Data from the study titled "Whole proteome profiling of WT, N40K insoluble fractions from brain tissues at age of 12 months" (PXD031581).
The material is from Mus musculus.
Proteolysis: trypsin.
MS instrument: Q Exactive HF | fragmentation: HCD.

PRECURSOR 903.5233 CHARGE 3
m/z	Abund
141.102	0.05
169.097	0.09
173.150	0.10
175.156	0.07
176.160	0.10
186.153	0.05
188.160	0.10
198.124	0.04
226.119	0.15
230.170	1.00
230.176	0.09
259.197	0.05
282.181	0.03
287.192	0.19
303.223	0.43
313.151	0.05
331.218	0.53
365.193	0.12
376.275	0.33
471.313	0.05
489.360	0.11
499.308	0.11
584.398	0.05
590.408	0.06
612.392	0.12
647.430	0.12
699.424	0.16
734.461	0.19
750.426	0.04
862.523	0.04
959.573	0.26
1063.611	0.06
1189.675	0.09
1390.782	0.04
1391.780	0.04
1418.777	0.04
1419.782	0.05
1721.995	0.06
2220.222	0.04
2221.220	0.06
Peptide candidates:
1) [TMT6plex]-TPALSPQRPLTTQQPQSGTLK[TMT6plex] isolated at M+1 - toss-up, 55%
2) [TMT6plex]-TPALSPQRPLTTQ[Deamidated]QPQSGTLK[TMT6plex] - long shot, 20%
3) [TMT6plex]-TPALSPQRPLTTQQ[Deamidated]PQSGTLK[TMT6plex] - long shot, 10%
From protein: Synapsin-2 (Syn2, Q64332)
Location: 422-442
Taxon: Mus musculus
Measured neutral mass: 2707.548 Da (M+1 peak)
Fragment assignments, taking the likeliest candidate:
- tag ion, 230.170
- b1, 331.218
- a1, 303.223
- y1, 376.275
- y7, 959.573
- y3-NH3++, 287.192
- y5, 734.461
- b5, 699.424
- internal PQ, 226.119
- y4, 647.430
- b4, 612.392
- b3, 499.308
- y2, 489.360
- internal PA, 169.097
- b8-NH3, 1063.611
- y3, 590.408
- a4, 584.398
- internal SPQ, 313.151
- internal PA-CO, 141.102
- a3, 471.313
- y6, 862.523
- internal PQ-CO, 198.124
- internal PAL, 282.181